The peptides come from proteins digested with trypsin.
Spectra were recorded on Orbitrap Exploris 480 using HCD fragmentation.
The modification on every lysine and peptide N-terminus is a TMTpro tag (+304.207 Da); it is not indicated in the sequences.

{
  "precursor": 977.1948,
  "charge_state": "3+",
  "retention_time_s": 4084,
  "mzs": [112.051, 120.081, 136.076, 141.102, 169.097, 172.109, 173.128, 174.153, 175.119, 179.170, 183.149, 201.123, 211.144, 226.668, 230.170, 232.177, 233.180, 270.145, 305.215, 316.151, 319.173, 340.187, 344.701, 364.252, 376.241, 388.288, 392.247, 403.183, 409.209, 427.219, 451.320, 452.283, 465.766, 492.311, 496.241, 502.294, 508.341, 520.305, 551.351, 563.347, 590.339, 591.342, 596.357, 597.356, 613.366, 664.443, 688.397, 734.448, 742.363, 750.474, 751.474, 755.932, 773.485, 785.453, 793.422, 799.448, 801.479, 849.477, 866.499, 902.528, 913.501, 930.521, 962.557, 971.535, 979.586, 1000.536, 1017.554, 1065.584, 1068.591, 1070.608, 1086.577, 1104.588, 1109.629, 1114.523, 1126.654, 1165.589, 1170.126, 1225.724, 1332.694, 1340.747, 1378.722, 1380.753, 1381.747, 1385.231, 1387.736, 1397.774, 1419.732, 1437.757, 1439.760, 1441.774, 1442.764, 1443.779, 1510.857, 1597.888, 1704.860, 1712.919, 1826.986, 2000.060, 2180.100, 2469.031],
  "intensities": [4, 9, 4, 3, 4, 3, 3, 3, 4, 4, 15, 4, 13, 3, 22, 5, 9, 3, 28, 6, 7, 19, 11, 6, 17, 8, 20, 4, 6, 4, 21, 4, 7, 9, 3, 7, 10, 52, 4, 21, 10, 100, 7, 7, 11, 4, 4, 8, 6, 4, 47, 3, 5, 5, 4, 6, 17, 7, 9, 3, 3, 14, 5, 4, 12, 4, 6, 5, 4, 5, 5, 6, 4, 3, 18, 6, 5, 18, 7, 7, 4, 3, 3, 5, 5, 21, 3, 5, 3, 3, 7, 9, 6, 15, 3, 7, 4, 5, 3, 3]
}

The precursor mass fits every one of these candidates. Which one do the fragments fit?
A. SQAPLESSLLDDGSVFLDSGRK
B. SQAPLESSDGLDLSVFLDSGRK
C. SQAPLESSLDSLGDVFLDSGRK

C, that is, SQAPLESSLDSLGDVFLDSGRK. The b and y ion matches total 23 for A, 22 for B and 31 for C.

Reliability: 98%
Fragment matches: y1 +K = 451.320, y3 +GR = 664.443, y4 +S = 751.474, y4²⁺ = 376.241, y5 +D = 866.499, y6 +L = 979.586, y7 +F = 1126.654, y8 +V = 1225.724, y8²⁺ = 613.366, y9 +D = 1340.747, y10 +G = 1397.774, y11 +L = 1510.857, y11²⁺ = 755.932, y12 +S = 1597.888, y12²⁺ = 799.448, y13 +D = 1712.919, y14²⁺ +L = 913.501, y16 +SS = 2000.060, y16²⁺ = 1000.536, y19²⁺ +PLE = 1170.126, b1 +S = 392.247, b2 +Q = 520.305, b3 +A = 591.342, b4 +P = 688.397, b5 +L = 801.479, b6 +E = 930.521, b7 +S = 1017.554, b8 +S = 1104.588, b10 +LD = 1332.694, b11 +S = 1419.732, b14 +LGD = 1704.860, y4-NH3 = 734.448, y5-NH3 = 849.477, y6-NH3 = 962.557, y7-NH3 = 1109.629, y10-NH3 = 1380.753, b2-H2O = 502.294, b8-H2O = 1086.577, a1 = 364.252, a2 = 492.311, a3 = 563.347, a5 = 773.485, a6 = 902.528, internal AP-CO = 141.102, internal AP = 169.097, internal SL-CO = 173.128, internal PL-CO = 183.149, internal SL = 201.123, internal PL = 211.144, internal SLD = 316.151, internal PLE = 340.187, internal SSLD = 403.183, internal PLES = 427.219, imm F = 120.081, tag ion = 305.215, y10-NH3 13C = 1381.747